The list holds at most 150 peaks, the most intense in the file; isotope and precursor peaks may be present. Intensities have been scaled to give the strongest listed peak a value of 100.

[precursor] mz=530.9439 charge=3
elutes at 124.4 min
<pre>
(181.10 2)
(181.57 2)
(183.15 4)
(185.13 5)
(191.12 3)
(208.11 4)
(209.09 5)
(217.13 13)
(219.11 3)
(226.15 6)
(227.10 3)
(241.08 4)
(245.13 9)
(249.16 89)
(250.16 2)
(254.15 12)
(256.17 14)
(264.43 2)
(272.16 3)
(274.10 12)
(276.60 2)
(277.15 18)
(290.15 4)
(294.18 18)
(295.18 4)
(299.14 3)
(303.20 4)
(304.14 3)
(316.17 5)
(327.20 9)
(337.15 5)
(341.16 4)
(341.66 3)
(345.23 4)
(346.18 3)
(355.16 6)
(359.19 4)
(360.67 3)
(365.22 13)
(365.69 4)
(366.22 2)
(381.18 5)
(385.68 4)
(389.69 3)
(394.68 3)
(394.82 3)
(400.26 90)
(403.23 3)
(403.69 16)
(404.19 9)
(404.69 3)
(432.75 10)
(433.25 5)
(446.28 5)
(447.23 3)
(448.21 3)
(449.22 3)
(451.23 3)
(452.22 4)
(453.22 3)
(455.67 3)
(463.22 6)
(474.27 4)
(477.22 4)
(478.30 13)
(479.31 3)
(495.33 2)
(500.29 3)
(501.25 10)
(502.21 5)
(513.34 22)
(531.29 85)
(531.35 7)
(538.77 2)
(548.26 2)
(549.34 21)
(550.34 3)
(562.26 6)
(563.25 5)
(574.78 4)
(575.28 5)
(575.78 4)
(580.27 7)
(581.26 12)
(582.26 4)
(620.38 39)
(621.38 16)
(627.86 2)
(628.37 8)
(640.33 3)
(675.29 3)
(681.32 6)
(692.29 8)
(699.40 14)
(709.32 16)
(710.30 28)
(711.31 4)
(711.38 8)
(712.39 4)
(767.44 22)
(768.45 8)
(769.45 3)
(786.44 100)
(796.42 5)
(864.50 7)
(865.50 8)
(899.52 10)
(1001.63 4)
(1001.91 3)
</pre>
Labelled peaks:
620.38 y6
710.30 b6-NH3
767.44 y7
549.34 y5
277.15 y2-NH3
294.18 y2
709.32 b6-H2O
403.69 b7-H2O++
621.38 y6 M+1
256.17 internal AAL
365.22 y3
478.30 y4
581.26 b5-NH3
432.75 y8++
404.19 b7-H2O++ M+1
327.20 internal AALA
768.45 y7 M+1
864.50 y8
580.27 b5-H2O
355.16 b6-H2O++
209.09 b2-NH3
433.25 y8++ M+1
316.17 internal PFA
502.21 internal KDEE
452.22 b4-NH3
290.15 internal FAA
582.26 b5-NH3 M+1
477.22 b8-H2O++
295.18 y2 M+1
208.11 b2-H2O
451.23 b4-H2O
500.29 internal PFAAL
769.45 y7 M+2
550.34 y5 M+1
479.31 y4 M+1
403.23 internal FAAL
404.69 b7-H2O++ M+2
366.22 y3 M+1
548.26 b10-H2O++
Proposed peptide: QPKDEEPFAALAFK
Probability: 99%
PTMs: none; Theoretical neutral mass: 1589.8090 Da; Precursor error: +0.6 ppm; Species: Chlorobaculum tepidum; Order not shown by the fragments: Q1-E6, F13-K14

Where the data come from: The sample was prepared from Chlorobaculum tepidum TLS. Sample conditions: material: whole cell lysate; time: 40 hours post incubation. Proteolysis: trypsin. Method used for fragmentation: HCD.